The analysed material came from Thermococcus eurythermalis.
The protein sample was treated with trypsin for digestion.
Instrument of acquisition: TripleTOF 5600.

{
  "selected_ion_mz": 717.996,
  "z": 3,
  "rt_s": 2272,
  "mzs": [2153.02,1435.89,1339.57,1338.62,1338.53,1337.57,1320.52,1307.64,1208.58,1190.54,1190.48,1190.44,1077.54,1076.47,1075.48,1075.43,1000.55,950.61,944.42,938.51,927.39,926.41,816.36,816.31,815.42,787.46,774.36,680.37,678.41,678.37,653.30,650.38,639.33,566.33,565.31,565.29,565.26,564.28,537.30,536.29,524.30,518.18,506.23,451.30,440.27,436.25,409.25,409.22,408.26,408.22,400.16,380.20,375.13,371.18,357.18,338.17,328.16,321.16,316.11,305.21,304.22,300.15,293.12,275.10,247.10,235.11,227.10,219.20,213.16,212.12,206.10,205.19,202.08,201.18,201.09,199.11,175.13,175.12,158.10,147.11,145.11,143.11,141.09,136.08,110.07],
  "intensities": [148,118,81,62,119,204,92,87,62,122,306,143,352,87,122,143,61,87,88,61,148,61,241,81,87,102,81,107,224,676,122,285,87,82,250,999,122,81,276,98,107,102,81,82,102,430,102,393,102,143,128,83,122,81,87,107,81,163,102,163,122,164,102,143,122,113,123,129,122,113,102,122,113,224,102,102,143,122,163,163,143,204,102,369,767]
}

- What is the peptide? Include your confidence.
  * (itraq8)-MELHFDMQYEDAYR (high, 99%)

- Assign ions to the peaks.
  immonium H	110.07
immonium Y	136.08
y(1)-NH3	158.10
y(1)	175.12
int. YE-H2O	275.10
int. YE	293.12
intact tag	305.21
int. EDA	316.11
y(2)-NH3	321.16
y(2)	338.17
int. DMQ	375.13
int. ELH	380.20
y(6)-NH3²⁺	400.16
b(4)²⁺	408.22
a(1)	408.26
y(3)	409.22
b(1)	436.25
y(4)-H2O	506.23
a(2)	537.30
b(2)	565.29
a(3)	650.38
y(5)	653.30
b(3)	678.37
b(4)	815.42
y(6)	816.36
y(7)-H2O	926.41
y(7)-NH3	927.39
y(7)	944.42
y(8)	1075.43
b(6)	1077.54
y(9)	1190.48
b(7)-H2O	1190.54
b(7)	1208.58
y(10)-NH3	1320.52
y(10)	1337.57

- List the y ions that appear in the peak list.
  y1, y2, y3, y5, y6, y7, y8, y9 and y10.

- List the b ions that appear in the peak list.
  b1, b2, b3, b4, b6 and b7.